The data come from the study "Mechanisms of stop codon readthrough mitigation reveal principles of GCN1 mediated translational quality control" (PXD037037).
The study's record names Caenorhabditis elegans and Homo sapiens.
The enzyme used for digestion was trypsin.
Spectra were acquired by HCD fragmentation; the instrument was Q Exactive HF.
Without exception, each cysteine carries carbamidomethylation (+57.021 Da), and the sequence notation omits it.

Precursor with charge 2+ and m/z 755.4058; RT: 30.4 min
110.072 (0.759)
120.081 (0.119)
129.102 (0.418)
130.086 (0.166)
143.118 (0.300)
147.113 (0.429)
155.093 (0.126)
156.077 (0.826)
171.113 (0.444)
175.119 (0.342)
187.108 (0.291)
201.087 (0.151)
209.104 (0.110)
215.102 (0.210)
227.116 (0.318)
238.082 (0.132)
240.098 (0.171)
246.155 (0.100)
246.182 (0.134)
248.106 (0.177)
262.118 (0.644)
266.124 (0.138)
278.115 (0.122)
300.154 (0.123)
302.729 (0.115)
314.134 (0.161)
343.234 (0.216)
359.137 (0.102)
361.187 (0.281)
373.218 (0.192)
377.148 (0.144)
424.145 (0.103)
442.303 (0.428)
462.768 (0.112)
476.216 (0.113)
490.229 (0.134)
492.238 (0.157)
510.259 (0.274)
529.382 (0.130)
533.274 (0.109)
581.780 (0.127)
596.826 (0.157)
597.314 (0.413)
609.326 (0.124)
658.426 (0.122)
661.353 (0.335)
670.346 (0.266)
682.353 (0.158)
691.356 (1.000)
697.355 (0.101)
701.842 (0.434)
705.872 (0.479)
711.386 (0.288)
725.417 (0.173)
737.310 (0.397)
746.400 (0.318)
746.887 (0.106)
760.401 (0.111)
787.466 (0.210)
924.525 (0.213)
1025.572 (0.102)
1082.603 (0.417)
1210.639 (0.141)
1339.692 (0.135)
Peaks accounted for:
- 110.072: Imm-H
- 129.102: y1-18
- 130.086: y1-17
- 143.118: a2
- 147.113: y1
- 171.113: b2
- 300.154: b3
- 462.768: y7(2+)
- 529.382: y4
- 596.826: y10-18(2+)
- 597.314: y10-17(2+)
- 658.426: y5
- 661.353: y11-18(2+)
- 670.346: y11(2+)
- 682.353: b12(2+)
- 697.355: y12-17(2+)
- 705.872: y12(2+)
- 746.400: precursor-18(2+)
- 746.887: precursor-17(2+)
- 787.466: y6
- 924.525: y7
- 1025.572: y8
- 1082.603: y9
- 1210.639: y10
- 1339.692: y11
Suggested sequence: VAEQGTHEELLRK
Certainty: 99%
Modified residues: none; Calculated mass: 1508.7947 Da; Explained intensity: 41%; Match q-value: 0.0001; Observed mass: 1508.797 Da; Order taken from the database: L10-R12